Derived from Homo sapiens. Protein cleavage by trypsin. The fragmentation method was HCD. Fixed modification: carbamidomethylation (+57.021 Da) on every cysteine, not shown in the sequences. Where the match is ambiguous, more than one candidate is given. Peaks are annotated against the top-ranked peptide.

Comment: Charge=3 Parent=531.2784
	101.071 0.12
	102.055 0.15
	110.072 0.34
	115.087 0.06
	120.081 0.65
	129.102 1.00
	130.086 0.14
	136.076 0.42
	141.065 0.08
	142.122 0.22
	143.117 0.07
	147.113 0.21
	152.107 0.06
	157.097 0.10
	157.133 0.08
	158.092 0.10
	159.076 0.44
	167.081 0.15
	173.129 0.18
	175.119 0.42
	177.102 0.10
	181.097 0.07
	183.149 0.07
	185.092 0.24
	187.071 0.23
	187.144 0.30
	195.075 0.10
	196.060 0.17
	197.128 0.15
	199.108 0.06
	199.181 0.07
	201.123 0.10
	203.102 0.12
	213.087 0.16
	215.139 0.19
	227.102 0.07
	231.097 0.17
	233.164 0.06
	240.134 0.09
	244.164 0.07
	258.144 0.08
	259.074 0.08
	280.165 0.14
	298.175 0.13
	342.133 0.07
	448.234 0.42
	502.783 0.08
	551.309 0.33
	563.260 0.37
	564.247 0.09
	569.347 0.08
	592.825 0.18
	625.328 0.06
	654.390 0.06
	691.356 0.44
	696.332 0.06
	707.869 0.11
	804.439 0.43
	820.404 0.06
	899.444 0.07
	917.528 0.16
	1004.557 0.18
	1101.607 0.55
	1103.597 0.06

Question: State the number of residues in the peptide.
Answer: 13 residues long.

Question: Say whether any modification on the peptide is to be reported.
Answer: Reportable modification: yes; oxidation on M4.

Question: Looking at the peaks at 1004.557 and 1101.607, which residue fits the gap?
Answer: Peak-to-peak difference 97.050; matches proline (P), residue mass 97.053.

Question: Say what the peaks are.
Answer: y9 (1101.607); y5 (691.356); y6 (804.439); y3 (448.234); y1 (175.119); y4 (563.260); y9++ (551.309); a2 (187.144); b2 (215.139); y8 (1004.557); y7 (917.528); imm. E (102.055); b2-H2O (197.128); int(PSI-H2O) (280.165); int(PSI) (298.175); y1-NH3 (158.092); y8++ (502.783)

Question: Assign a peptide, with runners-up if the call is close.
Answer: ITEM(+15.99)PSIIKDLCR, probability 99%